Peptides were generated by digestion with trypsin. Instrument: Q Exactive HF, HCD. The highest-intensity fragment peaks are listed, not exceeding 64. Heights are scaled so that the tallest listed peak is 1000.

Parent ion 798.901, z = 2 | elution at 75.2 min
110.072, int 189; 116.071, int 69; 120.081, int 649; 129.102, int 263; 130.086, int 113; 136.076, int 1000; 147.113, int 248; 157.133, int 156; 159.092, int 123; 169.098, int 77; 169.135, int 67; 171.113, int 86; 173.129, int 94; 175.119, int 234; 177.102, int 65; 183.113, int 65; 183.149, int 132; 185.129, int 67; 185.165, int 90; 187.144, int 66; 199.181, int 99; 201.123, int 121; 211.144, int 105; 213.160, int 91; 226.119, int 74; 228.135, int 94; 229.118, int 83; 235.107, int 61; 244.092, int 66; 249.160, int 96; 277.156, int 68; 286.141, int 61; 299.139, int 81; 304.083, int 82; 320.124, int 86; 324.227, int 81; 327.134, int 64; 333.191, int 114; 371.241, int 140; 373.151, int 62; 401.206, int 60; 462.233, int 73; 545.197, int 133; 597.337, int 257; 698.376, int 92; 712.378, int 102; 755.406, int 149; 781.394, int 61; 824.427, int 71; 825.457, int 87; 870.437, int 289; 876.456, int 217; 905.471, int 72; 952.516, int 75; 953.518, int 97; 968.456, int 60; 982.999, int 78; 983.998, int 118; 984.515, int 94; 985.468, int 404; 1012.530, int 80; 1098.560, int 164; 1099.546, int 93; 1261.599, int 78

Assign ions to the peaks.
  147.11 y1
  333.19 y2
  462.23 y3
  712.38 y5
  825.46 y6
  953.52 y7
  373.15 b3
  545.20 b5
  129.10 y1-H2O
  130.09 y1-NH3
  320.12 int. FGD
  110.07 Imm-H
  120.08 Imm-F
  159.09 Imm-W

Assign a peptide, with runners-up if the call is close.
* [-17.0265]-QNFGDVQLHIEWK - probable

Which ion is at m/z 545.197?
m/z 545.197 = b5; the first 5 residues (QNFGD), charge 1+.

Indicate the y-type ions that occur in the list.
y1, y2, y3, y5, y6 and y7.

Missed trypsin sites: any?
Zero.

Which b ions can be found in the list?
b3 and b5.